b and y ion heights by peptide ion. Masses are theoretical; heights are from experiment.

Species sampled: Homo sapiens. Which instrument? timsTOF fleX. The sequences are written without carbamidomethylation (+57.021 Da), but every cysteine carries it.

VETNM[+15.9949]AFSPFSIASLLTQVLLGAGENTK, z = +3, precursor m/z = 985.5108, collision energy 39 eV
444.209 : 76 b4
491.246 : 78 y4
548.267 : 89 y5
591.244 : 25 b5
615.838 : 78 y12(2+)
619.305 : 35 y6
662.281 : 44 b6
676.326 : 65 y7
772.438 : 73 y15(2+)
789.410 : 100 y8
809.350 : 40 b7
896.382 : 52 b8
902.494 : 9 y9
1001.563 : 35 y10
1030.075 : 69 y20(2+)
1073.591 : 36 y21(2+)
1129.621 : 61 y11
1140.503 : 17 b10
1147.126 : 65 y22(2+)
1230.669 : 42 y12
1343.753 : 35 y13
1411.656 : 98 b13

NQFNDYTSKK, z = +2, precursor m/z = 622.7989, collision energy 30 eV
243.109 : 69 b2
362.240 : 58 y3
390.177 : 45 b3
463.287 : 40 y4
619.247 : 24 b5
626.351 : 64 y5
741.378 : 34 y6
855.421 : 61 y7
970.390 : 47 b8
1002.489 : 100 y8

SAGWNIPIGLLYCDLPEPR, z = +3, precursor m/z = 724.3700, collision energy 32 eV
272.172 : 45 y2
401.214 : 43 y3
402.177 : 29 b4
443.708 : 68 y7(2+)
498.267 : 83 y4
516.220 : 39 b5
525.240 : 62 y8(2+)
581.782 : 36 y9(2+)
611.351 : 44 y5
629.304 : 96 b6
638.324 : 29 y10(2+)
723.376 : 57 y12(2+)
726.357 : 65 b7
726.378 : 100 y6
771.903 : 51 y13(2+)
839.441 : 30 b8
886.409 : 91 y7
896.462 : 15 b9
1009.547 : 77 b10
1049.472 : 34 y8
1122.631 : 36 b11
1162.556 : 35 y9
1332.662 : 30 y11
1560.752 : 33 b14

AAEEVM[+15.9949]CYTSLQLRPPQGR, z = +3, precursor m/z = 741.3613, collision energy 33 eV
401.167 : 49 b4
500.235 : 27 b5
554.305 : 42 y5
576.336 : 81 y10(2+)
626.860 : 100 y11(2+)
788.407 : 93 y13(2+)
861.924 : 71 y14(2+)
911.459 : 53 y15(2+)
1024.482 : 68 b18(2+)
1040.501 : 48 y17(2+)

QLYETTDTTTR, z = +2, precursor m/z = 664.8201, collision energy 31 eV
242.150 : 65 b2
377.214 : 74 y3
405.213 : 66 b3
478.262 : 90 y4
593.289 : 28 y5
635.304 : 66 b5
694.337 : 97 y6
736.351 : 27 b6
795.384 : 46 y7
924.427 : 44 y8
1087.490 : 100 y9

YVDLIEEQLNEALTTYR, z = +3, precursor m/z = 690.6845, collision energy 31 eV
378.166 : 64 b3
439.230 : 59 y3
484.246 : 81 y8(2+)
491.250 : 59 b4
540.278 : 100 y4
604.334 : 47 b5
604.817 : 90 y10(2+)
653.362 : 61 y5
669.338 : 59 y11(2+)
724.399 : 48 y6
733.377 : 61 b6
733.860 : 81 y12(2+)
853.441 : 79 y7
862.419 : 41 b7
904.457 : 73 y15(2+)
953.991 : 16 y16(2+)
967.484 : 51 y8
990.478 : 82 b8
1080.568 : 56 y9
1103.562 : 51 b9
1208.627 : 39 y10
1337.670 : 16 y11
1346.647 : 8 b11

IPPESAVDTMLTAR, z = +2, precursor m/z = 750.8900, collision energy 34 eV
211.144 : 48 b2
437.239 : 74 b4
460.288 : 48 y4
524.271 : 28 b5
595.309 : 63 b6
692.376 : 47 y6
694.377 : 23 b7
807.403 : 7 y7
809.404 : 39 b8
906.471 : 51 y8
977.508 : 35 y9
1064.541 : 20 y10
1154.576 : 44 b11
1290.636 : 100 y12

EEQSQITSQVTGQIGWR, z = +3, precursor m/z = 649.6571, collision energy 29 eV
361.198 : 63 y2
418.220 : 67 y3
474.183 : 70 b4
531.304 : 45 y4
602.242 : 68 b5
616.823 : 9 y11(2+)
659.362 : 100 y5
715.326 : 65 b6
716.384 : 68 y6
816.373 : 61 b7
817.432 : 97 y7
844.939 : 36 y15(2+)
903.405 : 29 b8
916.500 : 63 y8
1031.464 : 69 b9
1130.532 : 23 b10
1131.591 : 42 y10